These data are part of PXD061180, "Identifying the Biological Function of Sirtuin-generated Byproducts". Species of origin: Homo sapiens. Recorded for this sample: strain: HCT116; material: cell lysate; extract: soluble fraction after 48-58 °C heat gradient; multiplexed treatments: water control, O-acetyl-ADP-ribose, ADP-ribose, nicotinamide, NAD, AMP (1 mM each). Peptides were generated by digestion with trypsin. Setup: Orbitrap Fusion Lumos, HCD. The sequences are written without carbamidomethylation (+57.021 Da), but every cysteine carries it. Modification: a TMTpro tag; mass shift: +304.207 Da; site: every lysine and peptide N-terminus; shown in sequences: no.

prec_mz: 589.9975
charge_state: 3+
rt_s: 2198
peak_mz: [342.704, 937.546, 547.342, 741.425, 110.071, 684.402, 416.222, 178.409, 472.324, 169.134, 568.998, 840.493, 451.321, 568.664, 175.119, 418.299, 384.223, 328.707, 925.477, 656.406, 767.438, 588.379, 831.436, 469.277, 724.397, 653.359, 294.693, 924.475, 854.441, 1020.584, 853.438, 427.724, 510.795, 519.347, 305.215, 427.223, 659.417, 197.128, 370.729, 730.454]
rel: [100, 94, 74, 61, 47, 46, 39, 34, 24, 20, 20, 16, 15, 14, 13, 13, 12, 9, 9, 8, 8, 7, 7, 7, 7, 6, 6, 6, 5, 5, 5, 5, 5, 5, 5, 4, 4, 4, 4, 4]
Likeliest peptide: LEHM[Oxidation]PVGPDAILR
Confidence: 0.95
Runners-up: none
Elemental formula: C72[13C]7H131N19[15N]2O22S | Mass error: +1.9 ppm | Matched intensity: 82% | Protein's organism: Homo sapiens | Measured neutral mass: 1766.971 Da | Residues the ladder does not order: G7-D9, A10-L12
Identified fragments:
Imm-H: 110.071
int. PV-CO: 169.134
y1: 175.119
int. PV: 197.128
whole tag: 305.215
b3 2+: 342.704
b4 2+: 416.222
b1: 418.299
y9 2+: 469.277
y4: 472.324
a2: 519.347
b2: 547.342
prec-CH4SO 3+: 568.664
prec-CH4SO 3+ isotope: 568.998
a3: 656.406
b3: 684.402
y7-NH3: 724.397
y7: 741.425
b4-CH4SO: 767.438
b4: 831.436
y8: 840.493
y9: 937.546
y10-CH4SO: 1020.584